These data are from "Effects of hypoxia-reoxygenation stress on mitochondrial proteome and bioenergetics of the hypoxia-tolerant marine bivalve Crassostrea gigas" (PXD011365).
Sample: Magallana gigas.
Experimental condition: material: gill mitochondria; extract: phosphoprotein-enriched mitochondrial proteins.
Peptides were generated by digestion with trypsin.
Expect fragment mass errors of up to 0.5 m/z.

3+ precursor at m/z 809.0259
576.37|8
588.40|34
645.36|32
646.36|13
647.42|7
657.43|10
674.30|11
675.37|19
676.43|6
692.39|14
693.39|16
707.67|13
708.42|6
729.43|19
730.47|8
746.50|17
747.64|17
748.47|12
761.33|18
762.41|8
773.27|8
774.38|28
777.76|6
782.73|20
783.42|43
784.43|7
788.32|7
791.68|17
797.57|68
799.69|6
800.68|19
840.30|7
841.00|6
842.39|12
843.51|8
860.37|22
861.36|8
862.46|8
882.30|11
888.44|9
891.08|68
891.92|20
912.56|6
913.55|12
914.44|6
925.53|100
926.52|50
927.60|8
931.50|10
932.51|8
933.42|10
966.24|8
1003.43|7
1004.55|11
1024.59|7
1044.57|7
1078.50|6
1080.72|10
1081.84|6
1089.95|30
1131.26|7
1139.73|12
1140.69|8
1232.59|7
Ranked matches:
1) C(cam)C(cam)GVNAVTAGNAGDFANTPNWTK [99%]
Modifications: carbamidomethylation on C1 and carbamidomethylation on C2
Molecular formula: C101H153N31O35S2
Error: -1.2 ppm
Intensity explained: 42%
Backbone bonds with an ion: 11 of 22
Neutral mass: 2424.056 Da
Order taken from the database: C1-G3, V4-V7, G10-A12, G13-D14, P19-W21, T22-K23
Peak annotations: b18++ at 891.08 | b16++ at 783.42 | b12++ at 588.40 | y5+ at 645.36 | b21++ at 1089.95 | y7+ at 860.37 | y15++ at 782.73 | y6-NH3+ at 729.43 | b7+ at 761.33 | y6+ at 746.50 | y5+ isotope at 646.36 | y8-H2O+ at 913.55 | y7-H2O+ at 842.39 | b14++ at 674.30 | b21-H2O++ at 1080.72 | y8+ at 931.50 | b9+ at 933.42 | y7+ isotope at 861.36 | y7-H2O+ isotope at 843.51 | b7+ isotope at 762.41 | y8+ isotope at 932.51 | y6-NH3+ isotope at 730.47 | y20++ at 1024.59 | y9+ at 1078.50